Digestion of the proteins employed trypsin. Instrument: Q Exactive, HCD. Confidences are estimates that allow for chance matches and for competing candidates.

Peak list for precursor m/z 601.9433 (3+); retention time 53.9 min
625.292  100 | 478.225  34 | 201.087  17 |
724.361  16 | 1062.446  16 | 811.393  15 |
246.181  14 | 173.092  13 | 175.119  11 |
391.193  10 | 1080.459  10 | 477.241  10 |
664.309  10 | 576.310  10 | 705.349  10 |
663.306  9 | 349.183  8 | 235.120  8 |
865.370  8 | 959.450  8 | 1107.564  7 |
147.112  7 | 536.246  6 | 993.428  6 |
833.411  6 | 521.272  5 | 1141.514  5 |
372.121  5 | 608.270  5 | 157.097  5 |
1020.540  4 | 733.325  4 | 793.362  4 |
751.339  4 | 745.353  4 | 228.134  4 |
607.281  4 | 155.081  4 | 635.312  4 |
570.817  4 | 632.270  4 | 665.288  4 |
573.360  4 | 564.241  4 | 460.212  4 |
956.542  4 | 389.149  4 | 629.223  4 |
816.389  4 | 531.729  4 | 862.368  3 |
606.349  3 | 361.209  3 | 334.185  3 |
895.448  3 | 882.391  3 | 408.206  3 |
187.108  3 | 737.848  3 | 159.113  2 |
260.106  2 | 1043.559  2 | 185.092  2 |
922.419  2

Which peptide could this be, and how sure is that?
1. AEEPHVSDQSVFSSER - near certain, 99%

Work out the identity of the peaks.
| m/z | ion |
|---|---|
| 159.113 | internal VS-CO |
| 173.092 | a2 |
| 175.119 | y1 |
| 187.108 | internal VS |
| 201.087 | b2 |
| 235.120 | internal PH |
| 334.185 | internal PHV |
| 391.193 | y3 |
| 460.212 | y4-H2O |
| 478.225 | y4 |
| 531.729 | b10-H2O(2+) |
| 536.246 | a5 |
| 564.241 | b5 |
| 607.281 | y5-H2O |
| 608.270 | y5-NH3 |
| 625.292 | y5 |
| 635.312 | a6 |
| 663.306 | b6 |
| 664.309 | internal PHVSDQ |
| 724.361 | y6 |
| 737.848 | y13(2+) |
| 793.362 | y14-H2O(2+) |
| 811.393 | y7 |
| 865.370 | b8 |
| 922.419 | y8-NH3 |
| 993.428 | b9 |
| 1062.446 | b10-H2O |
| 1080.459 | b10 |
| 1141.514 | y10 |

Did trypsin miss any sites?
There are none.

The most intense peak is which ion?
What appears at m/z 625.292 is y5, namely the last 5 residues (FSSER), charge 1+.

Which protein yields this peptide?
Solute carrier family 25 member 3 (Tmpo, A0A8I6AFR4), residues 340 to 355.